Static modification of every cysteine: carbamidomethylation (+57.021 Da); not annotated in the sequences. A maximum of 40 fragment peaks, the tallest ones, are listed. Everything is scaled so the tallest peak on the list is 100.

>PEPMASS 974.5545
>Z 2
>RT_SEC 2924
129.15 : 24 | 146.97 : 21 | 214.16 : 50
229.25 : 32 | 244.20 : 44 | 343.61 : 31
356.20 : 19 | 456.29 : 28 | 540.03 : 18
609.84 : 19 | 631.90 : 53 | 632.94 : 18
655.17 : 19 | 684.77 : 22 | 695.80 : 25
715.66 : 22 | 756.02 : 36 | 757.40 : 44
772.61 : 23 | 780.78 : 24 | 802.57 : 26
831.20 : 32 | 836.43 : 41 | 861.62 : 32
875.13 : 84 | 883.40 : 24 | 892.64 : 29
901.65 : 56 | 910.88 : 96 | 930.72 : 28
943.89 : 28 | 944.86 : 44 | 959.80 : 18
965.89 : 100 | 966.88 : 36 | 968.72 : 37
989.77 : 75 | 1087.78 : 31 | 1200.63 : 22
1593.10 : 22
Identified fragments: y1-H2O (129.15), y1 (146.97), a3 (229.25), b4 (356.20), y8 (861.62), y16++ (875.13), b17-H2O++ (892.64), b17++ or y17-H2O++ (901.65), y17++ (910.88), b9 (959.80), p-H2O++ (965.89), y9 (989.77), b10 (1087.78), y14 (1593.10)
Best match: KAGVNNYIVKPFNAATLK
P(correct): 0.90
Chemical formula: C90H146N24O24
Theoretical neutral mass: 1947.0942 Da
Matched intensity: 45%
Taxon: Methylorubrum extorquens

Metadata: Organism: Methylorubrum extorquens PA1. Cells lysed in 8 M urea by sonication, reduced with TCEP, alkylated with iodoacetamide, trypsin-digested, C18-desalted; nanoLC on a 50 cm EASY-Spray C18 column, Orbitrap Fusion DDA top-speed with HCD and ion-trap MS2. Conditions of this sample: strain: PA1; material: bacterial cells. Digestion of the proteins employed trypsin. These are HCD spectra acquired on Orbitrap Fusion. MS2 resolution: low (0.5 m/z tolerance).